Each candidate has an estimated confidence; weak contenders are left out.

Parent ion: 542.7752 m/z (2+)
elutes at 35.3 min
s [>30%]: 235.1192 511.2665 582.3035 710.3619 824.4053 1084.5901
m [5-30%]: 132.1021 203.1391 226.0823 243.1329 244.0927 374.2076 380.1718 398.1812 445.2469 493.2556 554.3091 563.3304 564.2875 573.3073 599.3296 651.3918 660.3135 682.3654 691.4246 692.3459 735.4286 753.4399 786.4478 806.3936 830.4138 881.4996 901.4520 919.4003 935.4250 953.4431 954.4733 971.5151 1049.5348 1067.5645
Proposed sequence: HPYLAQNEL
Chance of being right: 0.99
Modifications: none
Elemental formula: C49H73N13O15
Theoretical neutral mass: 1083.5349 Da
Matched intensity: 61%
Backbone bonds with an ion: 7 of 8
Species: Homo sapiens
Measured neutral mass: 1083.536 Da
Residues whose order the peaks leave open: H1-P2
Fragment annotation:
ion	m/z
y1 +L	132.1021
b2 +HP	235.1192
b3 +Y	398.1812
b4 +L	511.2665
b5 +A	582.3035
b6 +Q	710.3619
b7 +N	824.4053
b8 +E	953.4431
y2-18	243.1329
b3-18	380.1718
b4-18	493.2556
b5-18	564.2875
b6-18	692.3459
b7-18	806.3936
a5	554.3091
a6	682.3654
int(NE-18)	226.0823
int(NE)	244.0927
int(PYL)	374.2076
int(PYLA)	445.2469
int(PYLAQ)	573.3073

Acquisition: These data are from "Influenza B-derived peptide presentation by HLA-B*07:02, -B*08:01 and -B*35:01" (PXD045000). This sample is of Homo sapiens origin. Recorded for this sample: strain: C1R.B*07:02; material: B-lymphoblastoid cells; genotype: transfected with HLA-B*07:02; treatment: uninfected; extract: HLA class I peptides immunopurified with W6/32 antibody; fraction: pool 4. No digest: the peptides were measured without adding a protease. Acquisition instrument: Q Exactive.